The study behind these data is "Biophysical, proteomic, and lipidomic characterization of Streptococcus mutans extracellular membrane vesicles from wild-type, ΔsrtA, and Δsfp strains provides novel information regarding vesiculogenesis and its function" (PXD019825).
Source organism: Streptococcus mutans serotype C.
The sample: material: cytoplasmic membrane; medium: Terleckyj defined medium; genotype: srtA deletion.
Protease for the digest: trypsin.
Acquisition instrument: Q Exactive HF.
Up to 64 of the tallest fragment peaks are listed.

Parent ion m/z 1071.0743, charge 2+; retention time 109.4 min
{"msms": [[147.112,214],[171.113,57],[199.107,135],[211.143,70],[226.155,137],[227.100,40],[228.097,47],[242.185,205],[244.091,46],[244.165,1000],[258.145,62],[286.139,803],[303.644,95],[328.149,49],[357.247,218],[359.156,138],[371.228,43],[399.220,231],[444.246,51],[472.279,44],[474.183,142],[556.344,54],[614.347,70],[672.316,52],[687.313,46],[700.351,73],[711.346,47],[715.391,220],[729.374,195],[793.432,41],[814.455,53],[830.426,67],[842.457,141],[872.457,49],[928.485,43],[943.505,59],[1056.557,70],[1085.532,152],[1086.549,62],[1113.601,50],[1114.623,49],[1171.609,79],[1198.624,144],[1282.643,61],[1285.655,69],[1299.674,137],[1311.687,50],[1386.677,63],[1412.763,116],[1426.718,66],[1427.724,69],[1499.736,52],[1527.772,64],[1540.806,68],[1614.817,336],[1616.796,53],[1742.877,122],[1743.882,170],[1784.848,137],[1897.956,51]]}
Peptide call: ADVLKSDIQDLLDSGVDIPK (almost certain, 99%)
Modified residues: none | Mass error: +3.6 ppm | Explained intensity: 73% | Backbone bonds with an ion: 15 of 19 | Observed mass: 2140.134 Da
Peak annotations: 147.112 y1+; 211.143 internal-IP; 226.155 y2-H2O+; 242.185 internal-LK; 244.091 internal-QD; 244.165 y2+; 258.145 a3+; 286.139 b3+; 357.247 y3+; 359.156 internal-DSGV; 371.228 a4+; 399.220 b4+; 444.246 internal-LKSD; 472.279 y4+; 614.347 b6+; 715.391 y7+; 729.374 b7+; 830.426 y8+; 842.457 b8+; 928.485 y17++; 943.505 y9+; 1085.532 b10+; 1171.609 y11+; 1198.624 b11+; 1282.643 y12-NH3+; 1299.674 y12+; 1311.687 b12+; 1412.763 y13+; 1426.718 b13+; 1427.724 b13+ isotope; 1527.772 y14+; 1614.817 y15+; 1897.956 b18+